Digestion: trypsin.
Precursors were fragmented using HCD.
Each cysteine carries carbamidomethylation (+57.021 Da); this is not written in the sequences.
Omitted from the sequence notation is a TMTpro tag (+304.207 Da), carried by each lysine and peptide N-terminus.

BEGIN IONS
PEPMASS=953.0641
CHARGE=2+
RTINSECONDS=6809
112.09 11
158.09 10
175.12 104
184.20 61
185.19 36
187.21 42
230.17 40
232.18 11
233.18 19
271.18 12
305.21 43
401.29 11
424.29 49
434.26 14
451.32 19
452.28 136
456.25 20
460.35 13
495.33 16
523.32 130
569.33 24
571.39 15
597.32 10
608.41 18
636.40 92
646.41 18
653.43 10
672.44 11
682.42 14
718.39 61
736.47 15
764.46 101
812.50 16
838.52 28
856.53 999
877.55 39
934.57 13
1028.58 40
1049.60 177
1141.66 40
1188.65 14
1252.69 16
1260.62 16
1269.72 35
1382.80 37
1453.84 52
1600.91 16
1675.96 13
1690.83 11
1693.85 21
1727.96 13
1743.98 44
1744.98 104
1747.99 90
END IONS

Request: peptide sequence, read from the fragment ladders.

With a charge of 2+, the precursor at m/z 953.0641 amounts to 1904.114 Da as a neutral molecule.

y ions, from the C-terminus, starting at water plus a proton (19.018):
y1 175.12: +156.10 = R
y3 401.29: +226.17 = a mass that would fit L/I + L/I
y5 571.39: +170.10 = tentatively A + V, or G + L/I, order unknown
y6 672.44: +101.05 = T
y8 856.53: +184.09 = tentatively P + S, order unknown
y10 1028.58: +172.05 = tentatively D + G, order unknown
y11 1141.66: +113.08 = L/I
y12 1269.72: +128.06 = Q
y13 1382.80: +113.08 = L/I
y14 1453.84: +71.04 = A
How far from the last y ion to MH+? 451.28 = F with the terminal +304.21

b series, reading in from the N-terminus, initial value a proton (1.007):
b1 452.28: +451.27 = F with the terminal +304.21
b2 523.32: +71.04 = A
b3 636.40: +113.08 = L/I
b4 764.46: +128.06 = Q
b5 877.55: +113.09 = L/I
b6 934.57: +57.02 = G
b7 1049.60: +115.03 = D

Result: FALQLGD[184.09 Da]T[170.10 Da][226.17 Da]R, incomplete where a mass is shown. Mass does not tell L from I, so L stands for either.

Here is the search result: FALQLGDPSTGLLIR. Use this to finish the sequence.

PS accounts for the 184.09 gap (calc. 184.085).
GL accounts for the 170.10 gap (calc. 170.106).
LI accounts for the 226.17 gap (calc. 226.168).
The peptide's calculated mass is 1904.106 Da.

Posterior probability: 99%
Marked peaks: imm. R-NH3 (112.09), y1-NH3 (158.09), y1 (175.12), y2-NH3 (271.18), whole tag (305.21), y3 (401.29), a1 (424.29), b1 (452.28), internal PSTGL (456.25), a2 (495.33), b2 (523.32), internal PSTGLL (569.33), y5 (571.39), a3 (608.41), b3 (636.40), y6 (672.44), a4 (736.47), b4 (764.46), y8-H2O (838.52), y8 (856.53), b5 (877.55), b6 (934.57), y10 (1028.58), b7 (1049.60), y11 (1141.66), y12-NH3 (1252.69), y12 (1269.72), y13 (1382.80), y14 (1453.84), b13-NH3 (1600.91)